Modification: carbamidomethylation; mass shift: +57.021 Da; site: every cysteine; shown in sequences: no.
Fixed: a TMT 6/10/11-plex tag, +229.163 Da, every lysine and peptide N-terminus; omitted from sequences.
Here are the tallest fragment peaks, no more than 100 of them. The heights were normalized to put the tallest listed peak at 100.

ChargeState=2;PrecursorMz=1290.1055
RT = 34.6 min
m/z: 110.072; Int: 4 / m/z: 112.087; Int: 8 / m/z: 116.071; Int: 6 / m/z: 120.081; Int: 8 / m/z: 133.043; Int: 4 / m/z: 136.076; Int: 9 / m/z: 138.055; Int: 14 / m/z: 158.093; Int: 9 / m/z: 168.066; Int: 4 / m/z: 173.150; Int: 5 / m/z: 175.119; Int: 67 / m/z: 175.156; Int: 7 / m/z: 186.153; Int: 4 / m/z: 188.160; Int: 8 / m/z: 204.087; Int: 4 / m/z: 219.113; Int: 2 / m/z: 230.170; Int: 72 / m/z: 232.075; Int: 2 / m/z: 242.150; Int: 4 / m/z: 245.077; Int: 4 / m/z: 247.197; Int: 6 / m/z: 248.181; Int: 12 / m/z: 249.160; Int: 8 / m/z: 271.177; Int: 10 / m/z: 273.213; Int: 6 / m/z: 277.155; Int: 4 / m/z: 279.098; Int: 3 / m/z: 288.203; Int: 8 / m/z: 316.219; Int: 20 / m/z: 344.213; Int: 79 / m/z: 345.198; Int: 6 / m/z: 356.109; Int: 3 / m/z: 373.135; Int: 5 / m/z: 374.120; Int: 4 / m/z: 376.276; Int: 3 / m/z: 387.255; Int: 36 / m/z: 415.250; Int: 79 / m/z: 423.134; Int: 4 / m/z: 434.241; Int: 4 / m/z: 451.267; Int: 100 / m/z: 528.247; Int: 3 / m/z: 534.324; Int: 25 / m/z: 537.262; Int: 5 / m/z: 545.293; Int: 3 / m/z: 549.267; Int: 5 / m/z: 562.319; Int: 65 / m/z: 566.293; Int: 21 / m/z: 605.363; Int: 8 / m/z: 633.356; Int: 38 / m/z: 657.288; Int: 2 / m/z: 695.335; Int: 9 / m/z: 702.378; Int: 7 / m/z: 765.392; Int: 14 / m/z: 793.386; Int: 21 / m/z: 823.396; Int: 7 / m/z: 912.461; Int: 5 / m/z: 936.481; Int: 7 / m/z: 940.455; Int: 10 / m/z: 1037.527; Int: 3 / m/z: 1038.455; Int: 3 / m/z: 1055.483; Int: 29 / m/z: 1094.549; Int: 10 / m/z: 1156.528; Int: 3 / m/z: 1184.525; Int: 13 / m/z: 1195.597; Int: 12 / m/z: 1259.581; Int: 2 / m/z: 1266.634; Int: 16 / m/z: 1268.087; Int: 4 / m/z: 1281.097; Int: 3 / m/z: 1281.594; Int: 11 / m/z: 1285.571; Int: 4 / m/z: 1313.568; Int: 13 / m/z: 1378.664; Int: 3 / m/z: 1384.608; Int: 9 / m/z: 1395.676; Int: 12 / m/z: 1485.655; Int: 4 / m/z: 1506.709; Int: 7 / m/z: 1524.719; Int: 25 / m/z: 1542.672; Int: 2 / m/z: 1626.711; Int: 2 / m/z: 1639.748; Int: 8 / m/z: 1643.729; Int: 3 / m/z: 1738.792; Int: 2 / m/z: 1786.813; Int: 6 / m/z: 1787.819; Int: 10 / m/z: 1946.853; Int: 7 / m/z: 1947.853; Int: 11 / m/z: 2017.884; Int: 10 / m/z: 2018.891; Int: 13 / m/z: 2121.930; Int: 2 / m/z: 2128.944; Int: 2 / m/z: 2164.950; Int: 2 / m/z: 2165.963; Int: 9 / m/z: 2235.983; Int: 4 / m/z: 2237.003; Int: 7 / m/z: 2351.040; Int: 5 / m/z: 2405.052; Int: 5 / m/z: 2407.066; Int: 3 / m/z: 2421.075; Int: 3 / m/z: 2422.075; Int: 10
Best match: NAFACFDEEATGTIQEDYLR (confidence 0.99)
Elemental formula: C109[13C]4H168N27[15N]O39S
Monoisotopic mass: 2578.1849 Da
Mass error: +4.5 ppm
Bonds covered: 19 of 19
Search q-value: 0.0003
Neutral mass: 2578.196 Da
Residues whose order the peaks leave open: none
Peak annotations: 175.119 [y1+]; 288.203 [y2+]; 451.267 [y3+]; 566.293 [y4+]; 695.335 [y5+]; 823.396 [y6+]; 936.481 [y7+]; 1037.527 [y8+]; 1094.549 [y9+]; 1195.597 [y10+]; 1266.634 [y11+]; 1395.676 [y12+]; 1524.719 [y13+]; 1639.748 [y14+]; 1786.813 [y15+]; 1946.853 [y16+]; 2017.884 [y17+]; 2164.950 [y18+]; 2235.983 [y19+]; 344.213 [b1+]; 415.250 [b2+]; 562.319 [b3+]; 633.356 [b4+]; 793.386 [b5+]; 940.455 [b6+]; 1055.483 [b7+]; 1184.525 [b8+]; 1313.568 [b9+]; 1384.608 [b10+]; 1485.655 [b11+]; 1542.672 [b12+]; 1643.729 [b13+]; 2128.944 [b17+]; 158.093 [y1-NH3+]; 271.177 [y2-NH3+]; 434.241 [y3-NH3+]; 549.267 [y4-NH3+]; 1506.709 [y13-H2O+]; 545.293 [b3-NH3+]; 1038.455 [b7-NH3+]; 1738.792 [b14-H2O+]; 316.219 [a1+]; 387.255 [a2+]; 534.324 [a3+]; 605.363 [a4+]; 765.392 [a5+]; 912.461 [a6+]; 1156.528 [a8+]; 1285.571 [a9+]; 1281.097 [p-H2O++]; 1281.594 [p-NH3++]; 219.113 [int AF]; 232.075 [int AC]; 242.150 [int IQ]; 245.077 [int DE]; 249.160 [int YL-CO]; 277.155 [int YL]; 279.098 [int DY]; 356.109 [int DEE-H2O]; 373.135 [int QED]; 374.120 [int DEE]; 423.134 [int CFD]; 112.087 [Imm-R-NH3]; 120.081 [Imm-F]; 133.043 [Imm-C(cam)]; 136.076 [Imm-Y]; 230.170 [cleaved tag]; 1787.819 [y15+ 13C]; 1947.853 [y16+ 13C]; 2018.891 [y17+ 13C]; 2237.003 [y19+ 13C]

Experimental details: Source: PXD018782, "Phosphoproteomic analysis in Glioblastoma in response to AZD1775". Species of origin: Homo sapiens. For digestion, trypsin was used. Fragmentation by HCD.